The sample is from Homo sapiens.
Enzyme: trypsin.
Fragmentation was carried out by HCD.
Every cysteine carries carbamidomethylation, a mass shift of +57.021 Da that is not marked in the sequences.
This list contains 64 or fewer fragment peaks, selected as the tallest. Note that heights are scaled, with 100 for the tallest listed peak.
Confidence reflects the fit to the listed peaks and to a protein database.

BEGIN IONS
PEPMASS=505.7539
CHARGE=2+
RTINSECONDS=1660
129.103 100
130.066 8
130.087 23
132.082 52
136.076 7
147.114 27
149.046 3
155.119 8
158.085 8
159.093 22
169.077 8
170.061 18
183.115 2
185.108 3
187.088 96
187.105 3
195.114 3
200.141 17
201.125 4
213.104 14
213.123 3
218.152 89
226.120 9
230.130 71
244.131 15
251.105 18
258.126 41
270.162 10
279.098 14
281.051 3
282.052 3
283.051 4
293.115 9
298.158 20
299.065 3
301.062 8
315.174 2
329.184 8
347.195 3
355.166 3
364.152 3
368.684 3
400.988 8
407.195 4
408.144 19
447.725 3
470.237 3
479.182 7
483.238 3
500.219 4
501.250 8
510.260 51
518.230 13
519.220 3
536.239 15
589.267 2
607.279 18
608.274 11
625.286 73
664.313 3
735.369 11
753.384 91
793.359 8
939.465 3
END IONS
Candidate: AWKDYEAK (secure)
Monoisotopic mass: 1009.4869 Da; Bond coverage: 7 of 7; Protein's organism: Homo sapiens; Neutral mass: 1009.493 Da
Assignments: 129.103 = y1-H2O, 130.087 = y1-NH3, 136.076 = Y immonium, 147.114 = y1, 159.093 = W immonium, 200.141 = y2-H2O, 201.125 = y2-NH3, 218.152 = y2, 230.130 = a2, 244.131 = internal KD, 251.105 = internal DY-CO, 258.126 = b2, 279.098 = internal DY, 293.115 = internal YE, 329.184 = y3-H2O, 347.195 = y3, 364.152 = internal YEA, 368.684 = y6-NH3^2+, 407.195 = internal KDY, 408.144 = internal DYE, 470.237 = y7^2+, 479.182 = internal DYEA, 483.238 = b4-H2O, 501.250 = b4, 510.260 = y4, 536.239 = internal KDYE, 607.279 = y5-H2O, 625.286 = y5, 664.313 = b5, 735.369 = y6-H2O, 753.384 = y6, 793.359 = b6, 939.465 = y7